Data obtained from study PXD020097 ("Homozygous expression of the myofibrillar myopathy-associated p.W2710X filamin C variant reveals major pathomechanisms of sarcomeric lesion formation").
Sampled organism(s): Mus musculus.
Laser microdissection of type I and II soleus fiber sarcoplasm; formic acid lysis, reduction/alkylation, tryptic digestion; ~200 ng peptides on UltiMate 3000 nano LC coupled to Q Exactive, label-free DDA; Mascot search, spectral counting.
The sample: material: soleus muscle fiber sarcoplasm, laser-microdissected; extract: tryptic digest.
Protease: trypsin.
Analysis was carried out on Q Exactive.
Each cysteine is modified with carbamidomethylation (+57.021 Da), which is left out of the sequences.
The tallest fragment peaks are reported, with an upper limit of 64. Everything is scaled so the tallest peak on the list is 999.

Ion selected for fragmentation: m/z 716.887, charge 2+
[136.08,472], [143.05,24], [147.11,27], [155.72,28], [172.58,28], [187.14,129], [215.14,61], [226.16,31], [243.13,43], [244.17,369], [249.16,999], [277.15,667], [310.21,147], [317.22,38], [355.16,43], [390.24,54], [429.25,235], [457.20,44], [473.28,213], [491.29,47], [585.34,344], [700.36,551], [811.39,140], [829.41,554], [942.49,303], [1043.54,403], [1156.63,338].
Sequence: YILTIEN[Deamidated]GVGQPK
Conf.: 0.99
PTMs: deamidation on N7; Calculated monoisotopic mass: 1431.7609 Da; Explained intensity: 94%; Observed mass: 1431.759 Da; Order taken from the database: Y1-I2, G8-V9, G10-Q11
Assignments:
immonium Y	136.08
y1	147.11
internal LT-CO	187.14
internal LT	215.14
y2-H2O	226.16
internal IE	243.13
y2	244.17
a2	249.16
b2	277.15
b3	390.24
y4	429.25
b4-H2O	473.28
b4	491.29
y6	585.34
y7	700.36
y8-H2O	811.39
y8	829.41
y9	942.49
y10	1043.54
y11	1156.63